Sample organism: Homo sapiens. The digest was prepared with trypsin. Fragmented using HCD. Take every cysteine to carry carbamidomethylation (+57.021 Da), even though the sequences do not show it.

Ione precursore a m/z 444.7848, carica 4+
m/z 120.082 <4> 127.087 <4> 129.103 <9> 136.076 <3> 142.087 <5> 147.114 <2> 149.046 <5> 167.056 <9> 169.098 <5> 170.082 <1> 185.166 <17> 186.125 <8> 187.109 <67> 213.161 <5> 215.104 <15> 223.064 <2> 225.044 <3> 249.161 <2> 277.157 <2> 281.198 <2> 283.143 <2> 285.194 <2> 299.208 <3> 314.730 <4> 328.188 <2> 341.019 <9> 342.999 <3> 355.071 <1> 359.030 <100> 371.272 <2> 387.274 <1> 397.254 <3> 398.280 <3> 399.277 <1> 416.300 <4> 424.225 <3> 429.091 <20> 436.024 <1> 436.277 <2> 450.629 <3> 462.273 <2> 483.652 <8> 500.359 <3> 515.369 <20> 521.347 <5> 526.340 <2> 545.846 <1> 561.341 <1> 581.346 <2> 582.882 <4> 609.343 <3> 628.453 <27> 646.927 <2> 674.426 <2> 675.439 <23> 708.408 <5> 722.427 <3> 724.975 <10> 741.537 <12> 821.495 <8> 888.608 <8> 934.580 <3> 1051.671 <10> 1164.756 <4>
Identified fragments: y1 at 147.114; y3 at 416.300; y4 at 515.369; y5 at 628.453; y5^2+ at 314.730; y6 at 741.537; y6^2+ at 371.272; y7 at 888.608; y8 at 1051.671; y8^2+ at 526.340; y9 at 1164.756; y9^2+ at 582.882; y10^2+ at 646.927; y11^2+ at 675.439; y11^3+ at 450.629; y12^2+ at 724.975; y12^3+ at 483.652; y13^3+ at 521.347; b2 at 215.104; b3 at 328.188; y1-H2O at 129.103; y3-NH3 at 399.277; a2 at 187.109; internal-VI-CO at 185.166; internal-GK at 186.125; internal-VI at 213.161; internal-IY-CO at 249.161; internal-IY at 277.157; internal-VGK at 285.194; internal-GKI at 299.208; internal-IVGK at 398.280; internal-IYF at 424.225; internal-GKIY at 462.273; F immonium at 120.082; Y immonium at 136.076
Suggested sequence: DVIVGKIYFLLVRIK (confidence 0.99)
Modifications: none
Molecular formula: C87H146N20O19
Calculated mass: 1775.1073 Da
Precursor error: +1.6 ppm
Matched intensity: 59%